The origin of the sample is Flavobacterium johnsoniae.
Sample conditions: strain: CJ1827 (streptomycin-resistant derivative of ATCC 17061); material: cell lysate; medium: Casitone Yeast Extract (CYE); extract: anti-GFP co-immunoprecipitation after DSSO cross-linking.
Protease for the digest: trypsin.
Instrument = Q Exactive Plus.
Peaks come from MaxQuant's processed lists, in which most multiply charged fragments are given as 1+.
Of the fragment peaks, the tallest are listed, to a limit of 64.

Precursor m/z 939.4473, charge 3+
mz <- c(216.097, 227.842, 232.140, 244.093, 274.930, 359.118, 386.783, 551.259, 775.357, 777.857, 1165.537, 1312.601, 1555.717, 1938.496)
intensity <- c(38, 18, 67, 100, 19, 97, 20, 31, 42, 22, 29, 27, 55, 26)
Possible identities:
* NEDVYTNSLLLGNAFYNISHFGN[Deamidated]GR	probable
Formula: C125H182N34O41; Theoretical neutral mass: 2815.3202 Da; Bonds covered: 7 of 24; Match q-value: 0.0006; Measured neutral mass: 2815.320 Da; Stretches of unproven order: N1-E2, V4-L11, G12-A14, Y16-H20, F21-N23, G24-R25
Peak assignments:
* 216.097 = a2
* 232.140 = y2
* 244.093 = b2
* 359.118 = b3
* 551.259 = y5
* 777.857 = y14 2+
* 1165.537 = y10
* 1312.601 = y11